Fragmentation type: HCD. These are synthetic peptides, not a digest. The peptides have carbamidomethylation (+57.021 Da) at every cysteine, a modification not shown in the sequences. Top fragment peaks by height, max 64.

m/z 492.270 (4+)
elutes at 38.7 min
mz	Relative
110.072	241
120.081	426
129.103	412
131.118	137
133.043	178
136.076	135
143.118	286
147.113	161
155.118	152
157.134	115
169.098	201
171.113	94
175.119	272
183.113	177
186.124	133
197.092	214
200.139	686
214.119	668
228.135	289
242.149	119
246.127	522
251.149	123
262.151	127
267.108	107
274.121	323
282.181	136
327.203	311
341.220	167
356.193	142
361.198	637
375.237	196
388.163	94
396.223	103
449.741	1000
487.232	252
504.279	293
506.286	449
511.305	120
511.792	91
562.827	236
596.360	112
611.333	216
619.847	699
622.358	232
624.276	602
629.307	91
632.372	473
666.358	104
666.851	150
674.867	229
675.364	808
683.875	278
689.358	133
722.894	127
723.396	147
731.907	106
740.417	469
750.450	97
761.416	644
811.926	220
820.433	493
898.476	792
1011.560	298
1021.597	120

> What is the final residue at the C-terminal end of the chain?
Arginine, i.e. R.

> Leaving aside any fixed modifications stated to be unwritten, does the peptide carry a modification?
No modifications to list.

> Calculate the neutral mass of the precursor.
Evaluating 4 × (m/z − 1.00728) gives 1965.051 Da.

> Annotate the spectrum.
- y1+ +R, 175.119
- y2+ +S, 262.151
- y3+ +L, 375.237
- y4+ +E, 504.279
- y5+ +K, 632.372
- y6+ +E, 761.416
- y7+ +H, 898.476
- y7++, 449.741
- y8+ +I, 1011.560
- y8++, 506.286
- y9++ +L, 562.827
- y10++ +N, 619.847
- y11++ +Q, 683.875
- y12++ +L, 740.417
- y13++ +C, 820.433
- b2+ +VN, 214.119
- b3+ +I, 327.203
- b4+ +C, 487.232
- y10-NH3++, 611.333
- y11-H2O++, 674.867
- y11-NH3++, 675.364
- y13-NH3++, 811.926
- b2-NH3+, 197.092
- b12-H2O++, 722.894
- a2+, 186.124
- internal NI-CO, 200.139
- internal NI, 228.135
- internal LQ, 242.149
- internal IC-CO, 246.127
- internal IH, 251.149
- internal HE, 267.108
- internal IC, 274.121
- internal NLI, 341.220
- internal LQN, 356.193
- internal NIC, 388.163
- H immonium, 110.072
- C(cam) immonium, 133.043
- b12-H2O++ isotope, 723.396

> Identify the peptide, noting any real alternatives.
1) VNICLQNLIHEKELSR, probability 99%